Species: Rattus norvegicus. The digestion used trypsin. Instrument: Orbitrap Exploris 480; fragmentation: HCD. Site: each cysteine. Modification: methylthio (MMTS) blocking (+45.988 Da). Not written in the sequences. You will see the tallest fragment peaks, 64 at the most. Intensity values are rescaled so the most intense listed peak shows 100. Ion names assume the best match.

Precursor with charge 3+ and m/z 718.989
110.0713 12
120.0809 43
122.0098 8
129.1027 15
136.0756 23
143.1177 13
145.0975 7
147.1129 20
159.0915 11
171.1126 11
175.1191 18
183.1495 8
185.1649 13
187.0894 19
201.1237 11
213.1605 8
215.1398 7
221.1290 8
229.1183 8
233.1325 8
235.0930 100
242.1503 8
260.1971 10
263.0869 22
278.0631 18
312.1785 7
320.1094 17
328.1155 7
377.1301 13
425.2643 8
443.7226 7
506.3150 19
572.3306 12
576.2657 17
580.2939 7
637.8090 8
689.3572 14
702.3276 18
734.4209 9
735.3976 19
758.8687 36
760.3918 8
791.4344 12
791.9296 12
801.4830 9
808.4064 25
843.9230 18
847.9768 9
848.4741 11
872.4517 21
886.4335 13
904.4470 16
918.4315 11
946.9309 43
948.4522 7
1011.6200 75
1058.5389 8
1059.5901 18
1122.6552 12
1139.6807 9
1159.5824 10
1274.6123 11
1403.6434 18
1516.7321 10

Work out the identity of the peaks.
imm H (110.0713) | imm F (120.0809) | a1 (122.0098) | imm Y (136.0756) | int. LG-CO (143.1177) | imm W (159.0915) | int. LG (171.1126) | y1 (175.1191) | int. VI-CO (185.1649) | int. VI (213.1605) | a2 (235.0930) | b2 (263.0869) | int. GCA (278.0631) | y2 (312.1785) | b3 (320.1094) | int. GCAV (377.1301) | y3 (425.2643) | y4 (572.3306) | y8++ (580.2939) | y9++ (637.8090) | y10++ (702.3276) | y5 (735.3976) | y11++ (758.8687) | y12++ (808.4064) | y13++ (843.9230) | y6 (872.4517) | y14++ (918.4315) | y15++ (946.9309) | y7 (1058.5389) | y8 (1159.5824) | y9 (1274.6123) | y10 (1403.6434) | y11 (1516.7321)

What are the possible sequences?
CLGCAVIEDTWHYFLHR
Reliability: near certain, 99%

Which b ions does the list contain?
b2 and b3.

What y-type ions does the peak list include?
y1, y2, y3, y4, y5, y6, y7, y8, y9, y10, y11, y12, y13, y14 and y15.

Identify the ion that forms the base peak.
m/z 235.0930 is a2: the first 2 residues (CL), charge 1+, minus CO.

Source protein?
Methylsterol monooxygenase 1 (Msmo1, O35532), residues 142 to 158.